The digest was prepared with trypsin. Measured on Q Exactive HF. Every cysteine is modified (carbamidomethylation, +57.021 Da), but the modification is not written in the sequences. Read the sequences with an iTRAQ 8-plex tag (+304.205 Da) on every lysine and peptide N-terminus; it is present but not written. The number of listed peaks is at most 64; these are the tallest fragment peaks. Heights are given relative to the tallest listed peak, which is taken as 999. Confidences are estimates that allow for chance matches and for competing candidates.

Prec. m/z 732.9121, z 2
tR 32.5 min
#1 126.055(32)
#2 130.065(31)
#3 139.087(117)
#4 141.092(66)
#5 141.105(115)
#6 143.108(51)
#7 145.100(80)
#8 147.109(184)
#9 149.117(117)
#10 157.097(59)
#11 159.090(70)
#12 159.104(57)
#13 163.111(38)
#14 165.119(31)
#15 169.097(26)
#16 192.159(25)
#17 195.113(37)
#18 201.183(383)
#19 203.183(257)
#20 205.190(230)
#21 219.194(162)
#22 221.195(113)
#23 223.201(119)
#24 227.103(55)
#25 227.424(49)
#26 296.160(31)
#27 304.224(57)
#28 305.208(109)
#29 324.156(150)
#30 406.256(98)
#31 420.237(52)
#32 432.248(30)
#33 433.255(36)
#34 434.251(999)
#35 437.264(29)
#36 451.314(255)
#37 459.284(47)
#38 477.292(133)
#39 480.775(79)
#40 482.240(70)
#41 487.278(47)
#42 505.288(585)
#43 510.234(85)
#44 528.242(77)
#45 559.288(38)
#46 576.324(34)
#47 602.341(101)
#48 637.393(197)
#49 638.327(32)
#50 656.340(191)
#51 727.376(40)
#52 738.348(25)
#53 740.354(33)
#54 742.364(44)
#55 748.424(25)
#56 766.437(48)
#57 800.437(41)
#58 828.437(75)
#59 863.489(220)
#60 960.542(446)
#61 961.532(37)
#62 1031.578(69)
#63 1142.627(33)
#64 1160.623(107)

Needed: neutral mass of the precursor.
Mass (neutral) 1463.810 Da, computed as (m/z − 1.00728) × 2.

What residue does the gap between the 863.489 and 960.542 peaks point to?
Measured gap 97.053 versus residue mass 97.053: a match to proline (P).

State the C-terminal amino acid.
K, that is, lysine.

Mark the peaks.
451.31 (y1+), 637.39 (y2+), 766.44 (y3+), 863.49 (y4+), 432.25 (y4++), 960.54 (y5+), 480.78 (y5++), 1031.58 (y6+), 434.25 (b1+), 505.29 (b2+), 602.34 (b3+), 828.44 (b5+), 748.42 (y3-H2O+), 487.28 (b2-H2O+), 406.26 (a1+), 477.29 (a2+), 800.44 (a5+), 169.10 (internal-AP), 195.11 (internal-PP), 227.10 (internal-PE), 324.16 (internal-PPE), 510.23 (internal-PPEW), 159.09 (immonium W)

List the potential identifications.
{"EAPPEWK": "99%"}

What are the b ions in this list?
b1, b2, b3 and b5.